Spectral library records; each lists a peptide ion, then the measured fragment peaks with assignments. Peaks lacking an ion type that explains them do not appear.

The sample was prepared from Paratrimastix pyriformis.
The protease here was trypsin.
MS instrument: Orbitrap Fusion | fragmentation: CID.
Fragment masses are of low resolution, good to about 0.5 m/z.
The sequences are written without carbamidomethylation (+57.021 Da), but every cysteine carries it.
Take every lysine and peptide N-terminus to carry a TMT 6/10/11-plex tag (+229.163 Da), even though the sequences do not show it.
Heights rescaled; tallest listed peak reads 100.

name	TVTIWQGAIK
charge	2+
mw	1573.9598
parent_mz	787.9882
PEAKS
331.3 / 17 b1
376.4 / 38 y1
402.4 / 10 a2
430.4 / 23 b2
489.3 / 19 y2
513.3 / 11 b3-H2O
531.3 / 49 b3
617.4 / 73 y4
626.4 / 28 b4-H2O
644.5 / 63 b4
745.4 / 36 y5
779.1 / 66 p-H2O 2+
830.6 / 28 b5
914.6 / 12 y6-NH3
930.6 / 11 a6
931.6 / 100 y6
958.6 / 49 b6
1044.7 / 31 y7
1086.7 / 29 b8
1145.8 / 46 y8
1199.8 / 23 b9
1244.9 / 22 y9
$$$$
Certainty: confident

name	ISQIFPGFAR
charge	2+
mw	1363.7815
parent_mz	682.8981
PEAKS
315.4 / 15 a1
343.4 / 21 b1
404.2 / 8 y7 2+
430.3 / 9 b2
530.3 / 18 a3 or y5-NH3
547.4 / 27 y5
558.3 / 26 b3
643.5 / 7 a4
671.3 / 100 b4
674.0 / 28 p-H2O 2+
694.4 / 19 y6
807.5 / 17 y7
818.5 / 60 b5
935.6 / 13 y8
972.7 / 7 b7
1022.6 / 80 y9
1119.8 / 10 b8
1190.8 / 10 b9
$$$$
Certainty: confident

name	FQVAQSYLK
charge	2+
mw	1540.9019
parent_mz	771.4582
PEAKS
349.4 / 7 a1
376.3 / 46 y1
477.3 / 11 a2
489.3 / 26 y2
505.3 / 68 b2
576.3 / 23 a3
604.3 / 54 b3
652.3 / 26 y3
675.3 / 38 b4
739.5 / 55 y4
762.7 / 75 p-H2O 2+
803.4 / 38 b5
850.4 / 10 y5-NH3
867.5 / 35 y5
872.5 / 7 b6-H2O
890.5 / 23 b6
938.6 / 100 y6
1025.7 / 6 a7
1035.7 / 15 b7-H2O
1037.7 / 47 y7
1053.6 / 27 b7
1148.7 / 9 y8-NH3 or b8-H2O
1165.8 / 43 y8
$$$$
Certainty: confident